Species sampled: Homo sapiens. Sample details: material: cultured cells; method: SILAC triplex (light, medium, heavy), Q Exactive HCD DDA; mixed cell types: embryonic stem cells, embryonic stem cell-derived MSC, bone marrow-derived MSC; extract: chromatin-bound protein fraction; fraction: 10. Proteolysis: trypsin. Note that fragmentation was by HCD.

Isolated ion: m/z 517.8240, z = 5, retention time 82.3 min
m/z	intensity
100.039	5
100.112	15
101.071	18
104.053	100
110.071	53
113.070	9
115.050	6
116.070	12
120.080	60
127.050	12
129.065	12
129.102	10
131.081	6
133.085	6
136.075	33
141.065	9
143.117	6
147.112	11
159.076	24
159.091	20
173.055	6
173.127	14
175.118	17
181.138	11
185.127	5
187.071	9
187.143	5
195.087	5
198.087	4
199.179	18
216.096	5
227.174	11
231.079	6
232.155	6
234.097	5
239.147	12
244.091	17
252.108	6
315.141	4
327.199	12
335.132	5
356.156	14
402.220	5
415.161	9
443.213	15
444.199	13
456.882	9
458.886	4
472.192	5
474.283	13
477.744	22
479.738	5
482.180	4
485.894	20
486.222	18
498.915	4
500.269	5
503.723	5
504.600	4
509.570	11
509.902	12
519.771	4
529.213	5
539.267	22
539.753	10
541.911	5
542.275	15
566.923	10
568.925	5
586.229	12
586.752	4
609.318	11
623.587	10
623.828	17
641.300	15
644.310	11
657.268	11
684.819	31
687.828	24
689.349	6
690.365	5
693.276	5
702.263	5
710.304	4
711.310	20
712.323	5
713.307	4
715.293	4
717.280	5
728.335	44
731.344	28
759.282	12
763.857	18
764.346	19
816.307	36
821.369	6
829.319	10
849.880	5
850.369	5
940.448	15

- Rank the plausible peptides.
  (+42.01)-GMGGHGYGGAGDASSGFHGGHFVHMR, almost certain, 99%

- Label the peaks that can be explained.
  175.118 -> y1, 443.213 -> y3, 689.349 -> y5, 940.448 -> y8, 539.267 -> y9²⁺, 641.300 -> y11²⁺, 684.819 -> y12²⁺, 456.882 -> y12³⁺, 728.335 -> y13²⁺, 485.894 -> y13³⁺, 763.857 -> y14²⁺, 509.570 -> y14³⁺, 821.369 -> y15²⁺, 849.880 -> y16²⁺, 566.923 -> y16³⁺, 100.039 -> b1, 231.079 -> b2, 482.180 -> b5, 702.263 -> b7, 759.282 -> b8, 816.307 -> b9, 101.071 -> internal GA-CO, 115.050 -> internal GG, 129.065 -> internal GA, 131.081 -> internal AS-CO, 141.065 -> internal AS-H2O, 159.076 -> internal AS, 173.055 -> internal GD, 187.071 -> internal DA, 195.087 -> internal GH, 244.091 -> internal AGD, 252.108 -> internal GGH, 335.132 -> internal GYGG, 104.053 -> immonium M, 110.071 -> immonium H, 120.080 -> immonium F, 136.075 -> immonium Y, 509.902 -> y14³⁺ 13C

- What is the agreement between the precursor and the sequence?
  The m/z should be 517.8247 in theory, so the error is -1.4 ppm.